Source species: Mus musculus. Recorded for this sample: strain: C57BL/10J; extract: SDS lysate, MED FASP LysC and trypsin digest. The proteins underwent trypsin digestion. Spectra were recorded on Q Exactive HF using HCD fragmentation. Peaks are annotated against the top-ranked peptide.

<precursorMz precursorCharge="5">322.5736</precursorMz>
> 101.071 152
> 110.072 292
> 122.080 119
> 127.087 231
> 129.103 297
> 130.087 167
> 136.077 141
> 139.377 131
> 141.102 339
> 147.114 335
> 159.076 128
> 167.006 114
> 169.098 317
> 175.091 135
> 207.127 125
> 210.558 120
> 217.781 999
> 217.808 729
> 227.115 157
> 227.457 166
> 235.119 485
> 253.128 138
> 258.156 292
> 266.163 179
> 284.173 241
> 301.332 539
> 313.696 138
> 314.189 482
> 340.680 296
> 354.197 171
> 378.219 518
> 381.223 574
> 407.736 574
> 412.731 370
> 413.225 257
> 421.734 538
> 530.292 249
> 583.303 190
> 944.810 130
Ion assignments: [(381.223, "y3"), (421.734, "b7(2+)"), (378.219, "b6(2+)"), (314.189, "b5(2+)"), (412.731, "b7-18(2+)"), (147.114, "y1"), (129.103, "y1-18"), (340.680, "y6(2+)"), (110.072, "imm. H"), (413.225, "b7-17(2+)"), (284.173, "y2"), (583.303, "y5"), (266.163, "y2-18"), (130.087, "y1-17"), (227.457, "y6(3+)"), (227.115, "b2-17"), (101.071, "imm. Q")]
Proposed sequence: SRLNRQSSPAMPHK (0.99)
Calculated mass: 1607.8314 Da | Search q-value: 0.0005 | From protein: Traf2 and NCK-interacting protein kinase (Tnik, P83510) | Position in protein: 512-525 | Taxon: Mus musculus | Order not shown by the fragments: S1-R5, A10-M11